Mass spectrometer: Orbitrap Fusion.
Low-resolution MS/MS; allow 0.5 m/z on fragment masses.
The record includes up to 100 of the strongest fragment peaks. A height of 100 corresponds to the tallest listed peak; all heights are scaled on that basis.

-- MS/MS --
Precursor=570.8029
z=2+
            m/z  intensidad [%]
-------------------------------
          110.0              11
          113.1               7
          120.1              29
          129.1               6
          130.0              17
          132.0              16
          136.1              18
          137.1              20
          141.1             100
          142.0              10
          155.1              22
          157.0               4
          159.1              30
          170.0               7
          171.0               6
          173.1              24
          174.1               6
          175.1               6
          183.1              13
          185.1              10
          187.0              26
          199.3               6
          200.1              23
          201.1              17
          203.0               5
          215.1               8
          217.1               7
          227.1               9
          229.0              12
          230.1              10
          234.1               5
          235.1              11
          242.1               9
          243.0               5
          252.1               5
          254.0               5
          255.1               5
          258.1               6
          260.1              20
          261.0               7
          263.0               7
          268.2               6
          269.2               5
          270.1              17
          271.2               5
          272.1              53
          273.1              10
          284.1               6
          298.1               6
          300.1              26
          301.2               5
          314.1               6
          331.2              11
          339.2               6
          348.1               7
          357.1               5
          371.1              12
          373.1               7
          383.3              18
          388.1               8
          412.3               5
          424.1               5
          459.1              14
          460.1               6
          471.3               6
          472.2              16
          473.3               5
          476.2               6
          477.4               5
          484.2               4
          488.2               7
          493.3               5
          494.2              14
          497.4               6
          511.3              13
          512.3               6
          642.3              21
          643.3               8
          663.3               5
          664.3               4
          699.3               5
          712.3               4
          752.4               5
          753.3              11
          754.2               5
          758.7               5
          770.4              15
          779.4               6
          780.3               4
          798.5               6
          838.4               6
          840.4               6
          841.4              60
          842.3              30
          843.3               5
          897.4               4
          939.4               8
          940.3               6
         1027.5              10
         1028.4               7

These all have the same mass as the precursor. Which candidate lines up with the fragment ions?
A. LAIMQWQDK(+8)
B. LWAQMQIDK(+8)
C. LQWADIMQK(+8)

The peptide is LWAQMQIDK(+8) (B). Ion types: b and y; matched: 8 for A, 11 for B and 5 for C.

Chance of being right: 99%
Peak assignments:
  137.1 y1-H2O
  155.1 y1
  159.1 imm. W
  252.1 y2-H2O
  270.1 y2
  272.1 a2
  300.1 b2
  371.1 b3
  383.3 y3
  471.3 a4
  493.3 y4-H2O
  494.2 y4-NH3
  511.3 y4
  512.3 y4 iso1
  642.3 y5
  643.3 y5 iso1
  752.4 y6-H2O
  753.3 y6-NH3
  754.2 y6-NH3 iso1
  770.4 y6
  841.4 y7
  842.3 y7 iso1
  1027.5 y8
  1028.4 y8 iso1